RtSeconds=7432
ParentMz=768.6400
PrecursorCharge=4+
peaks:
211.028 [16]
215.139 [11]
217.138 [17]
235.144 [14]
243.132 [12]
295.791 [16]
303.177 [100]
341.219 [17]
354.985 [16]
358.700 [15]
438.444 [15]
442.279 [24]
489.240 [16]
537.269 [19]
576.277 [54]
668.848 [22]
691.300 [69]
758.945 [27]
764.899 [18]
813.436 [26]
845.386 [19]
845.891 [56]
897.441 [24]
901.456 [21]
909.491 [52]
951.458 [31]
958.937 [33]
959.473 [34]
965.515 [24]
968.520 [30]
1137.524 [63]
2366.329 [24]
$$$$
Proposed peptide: SKLFHQISTLNLSEAHQWFIDSADQR (prob. 0.90)
PTMs: none
Molecular formula: C137H207N39O42
Calculated mass: 3070.5261 Da
Cleavages seen: 8 of 25
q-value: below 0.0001
Taxon: Caenorhabditis elegans
Measured neutral mass: 3070.531 Da
Residues the ladder does not order: S1-L10, N11-L12, S13-Q17, F19-I20, A23-D24, Q25-R26
Assigned peaks: internal TL 215.139, y2 303.177, internal LNL 341.219, y4 489.240, y5 576.277, y6 691.300, y14^2 845.386, y8 951.458, y16^2 958.937, y9 1137.524

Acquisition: Sample organism: Caenorhabditis elegans. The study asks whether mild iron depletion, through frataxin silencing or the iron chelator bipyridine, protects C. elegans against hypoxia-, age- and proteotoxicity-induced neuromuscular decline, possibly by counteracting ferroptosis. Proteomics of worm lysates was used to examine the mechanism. Conditions of this sample: material: whole worms; extract: tryptic digest of worm lysate. Digest: trypsin. The data come from Q Exactive.